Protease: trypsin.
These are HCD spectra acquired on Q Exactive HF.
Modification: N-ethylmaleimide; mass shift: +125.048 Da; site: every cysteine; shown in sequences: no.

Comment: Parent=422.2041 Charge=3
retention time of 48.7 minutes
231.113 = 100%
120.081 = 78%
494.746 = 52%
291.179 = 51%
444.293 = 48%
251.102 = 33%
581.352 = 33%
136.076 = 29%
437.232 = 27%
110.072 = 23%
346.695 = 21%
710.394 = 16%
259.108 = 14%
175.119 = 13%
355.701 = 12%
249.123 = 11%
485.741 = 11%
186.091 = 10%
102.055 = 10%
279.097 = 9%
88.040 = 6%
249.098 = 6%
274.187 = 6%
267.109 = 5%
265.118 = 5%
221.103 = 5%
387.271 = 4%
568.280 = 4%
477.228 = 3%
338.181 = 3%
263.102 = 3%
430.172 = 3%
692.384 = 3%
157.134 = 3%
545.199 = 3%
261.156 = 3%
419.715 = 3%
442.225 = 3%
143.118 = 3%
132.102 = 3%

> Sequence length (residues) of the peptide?
It has 10 residues.

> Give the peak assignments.
175.119 [y1 +R]; 274.187 [y2 +V]; 387.271 [y3 +L]; 444.293 [y4 +G]; 581.352 [y5 +H]; 291.179 [y5^2]; 710.394 [y6 +E]; 355.701 [y6^2]; 437.232 [y7^2 +Y]; 494.746 [y8^2 +D]; 568.280 [y9^2 +F]; 692.384 [y6-H2O]; 346.695 [y6-H2O^2]; 485.741 [y8-H2O^2]; 259.108 [b2-H2O]; 102.055 [a1]; 249.123 [a2]; 249.098 [internal EH-H2O]; 251.102 [internal DY-CO]; 263.102 [internal FD]; 267.109 [internal EH]; 279.097 [internal DY]; 430.172 [internal YEH]; 545.199 [internal DYEH]; 88.040 [imm(D)]; 110.072 [imm(H)]; 120.081 [imm(F)]; 136.076 [imm(Y)]

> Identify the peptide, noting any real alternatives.
EFDYEHGLVR
Confidence in the match: 0.99

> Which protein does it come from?
Vitellogenin-6 (vit-6, P18948), residues 124 to 133.

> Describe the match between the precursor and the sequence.
Error +1.6 ppm vs. calculated m/z 422.2034.

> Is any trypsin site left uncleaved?
There are none.

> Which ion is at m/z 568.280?
m/z 568.280 is due to y9^2, that is, the last 9 residues (FDYEHGLVR), charge 2+.